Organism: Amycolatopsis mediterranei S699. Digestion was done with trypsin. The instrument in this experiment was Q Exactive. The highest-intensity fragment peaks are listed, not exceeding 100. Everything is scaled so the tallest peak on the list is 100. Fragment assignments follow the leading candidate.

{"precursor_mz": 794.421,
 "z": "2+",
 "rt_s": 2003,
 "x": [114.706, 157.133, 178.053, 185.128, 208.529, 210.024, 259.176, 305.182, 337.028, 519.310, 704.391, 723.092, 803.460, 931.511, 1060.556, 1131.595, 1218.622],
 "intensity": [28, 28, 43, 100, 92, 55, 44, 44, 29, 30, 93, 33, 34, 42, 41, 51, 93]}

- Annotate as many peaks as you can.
  - a(2), 157.133
- b(2), 185.128
- y(3), 305.182
- y(5), 519.310
- y(7), 704.391
- y(8), 803.460
- y(9), 931.511
- y(10), 1060.556
- y(11), 1131.595
- y(12), 1218.622

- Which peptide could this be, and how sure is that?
  1. LAGQSAEQVNATLSAK (99%)

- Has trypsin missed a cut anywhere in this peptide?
  None were missed.

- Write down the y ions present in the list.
  y3, y5, y7, y8, y9, y10, y11 and y12.